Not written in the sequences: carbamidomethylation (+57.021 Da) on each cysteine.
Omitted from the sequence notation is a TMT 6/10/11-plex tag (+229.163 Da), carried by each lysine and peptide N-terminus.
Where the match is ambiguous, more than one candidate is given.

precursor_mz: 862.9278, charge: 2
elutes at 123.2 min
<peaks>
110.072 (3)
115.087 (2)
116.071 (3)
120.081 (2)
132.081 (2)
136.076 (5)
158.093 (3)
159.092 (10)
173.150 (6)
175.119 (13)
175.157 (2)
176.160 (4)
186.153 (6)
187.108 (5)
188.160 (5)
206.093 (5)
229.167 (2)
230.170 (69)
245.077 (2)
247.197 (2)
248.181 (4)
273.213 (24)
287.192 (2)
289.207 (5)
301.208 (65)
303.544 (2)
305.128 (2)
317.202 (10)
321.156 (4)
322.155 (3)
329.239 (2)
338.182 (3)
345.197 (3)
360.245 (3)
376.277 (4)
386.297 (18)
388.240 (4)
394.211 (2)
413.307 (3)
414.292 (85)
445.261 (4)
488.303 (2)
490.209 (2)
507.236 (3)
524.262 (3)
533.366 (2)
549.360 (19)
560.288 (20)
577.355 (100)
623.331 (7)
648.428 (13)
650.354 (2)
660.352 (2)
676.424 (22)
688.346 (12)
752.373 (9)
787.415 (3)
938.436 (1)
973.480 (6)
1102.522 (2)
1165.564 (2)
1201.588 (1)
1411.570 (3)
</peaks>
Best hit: SAGDQVADEVWYR
Match probability: 0.99
Other candidates: none found
Mods: only the fixed ones
Calculated mass: 1723.8369 Da
Bonds covered: 11 of 12
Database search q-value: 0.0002
Neutral mass: 1723.841 Da
Order not shown by the fragments: A7-D8
Assignments: 136.08 imm(Y); 158.09 y1-NH3; 159.09 imm(W); 175.12 y1; 230.17 whole tag; 289.21 a1; 317.20 b1; 321.16 y2-NH3; 338.18 y2; 360.25 a2; 388.24 b2; 445.26 b3; 507.24 y3-NH3; 524.26 y3; 560.29 b4; 623.33 y4; 660.35 a5; 688.35 b5; 752.37 y5; 787.42 b6; 938.44 y7; 973.48 b8; 1102.52 b9; 1165.56 y9; 1201.59 b10

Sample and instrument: Derived from Emiliania huxleyi. The proteins had been digested by trypsin. Instrument = Q Exactive HF; fragmentation = HCD.